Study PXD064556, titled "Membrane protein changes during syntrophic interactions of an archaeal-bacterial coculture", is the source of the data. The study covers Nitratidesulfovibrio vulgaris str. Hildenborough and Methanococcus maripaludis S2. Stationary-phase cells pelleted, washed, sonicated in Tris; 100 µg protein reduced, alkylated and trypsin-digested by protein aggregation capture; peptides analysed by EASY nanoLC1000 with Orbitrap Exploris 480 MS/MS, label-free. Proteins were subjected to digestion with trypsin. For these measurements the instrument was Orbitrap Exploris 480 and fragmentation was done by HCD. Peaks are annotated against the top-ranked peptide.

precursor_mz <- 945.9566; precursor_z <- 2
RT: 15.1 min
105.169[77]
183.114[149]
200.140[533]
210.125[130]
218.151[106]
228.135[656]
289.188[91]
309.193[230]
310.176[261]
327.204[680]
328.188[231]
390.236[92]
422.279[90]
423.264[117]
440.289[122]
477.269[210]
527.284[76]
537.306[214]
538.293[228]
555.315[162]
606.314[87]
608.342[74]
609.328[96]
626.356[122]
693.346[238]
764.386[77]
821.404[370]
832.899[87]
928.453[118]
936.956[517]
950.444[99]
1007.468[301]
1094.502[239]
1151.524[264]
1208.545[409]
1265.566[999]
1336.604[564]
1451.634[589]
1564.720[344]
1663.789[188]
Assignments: 218.15: y2 +AK; 289.19: y3 +A; 390.24: y4 +T; 477.27: y5 +S; 606.31: y6 +E; 693.35: y7 +S; 764.39: y8 +A; 821.40: y9 +G; 950.44: y10 +E; 1007.47: y11 +G; 1094.50: y12 +S; 1151.52: y13 +G; 1208.55: y14 +G; 1265.57: y15 +G; 1336.60: y16 +A; 1451.63: y17 +D; 1564.72: y18 +L; 1663.79: y19 +V; 228.14: b2 +QV; 327.20: b3 +V; 440.29: b4 +L; 555.32: b5 +D; 626.36: b6 +A; 210.13: b2-H2O; 309.19: b3-H2O; 310.18: b3-NH3; 422.28: b4-H2O; 423.26: b4-NH3; 537.31: b5-H2O; 538.29: b5-NH3; 608.34: b6-H2O; 609.33: b6-NH3; 200.14: a2; 936.96: p-H2O^2; 328.19: int(VLD)
Putative peptide: QVVLDAGGGSGEGASESTAAK
Estimated confidence: 99%
Elemental formula: C76H127N23O33; Mass error: +1.0 ppm; Backbone bonds with an ion: 18 of 20; Protein's organism: Nitratidesulfovibrio vulgaris; Residues whose order the peaks leave open: Q1-V2, A20-K21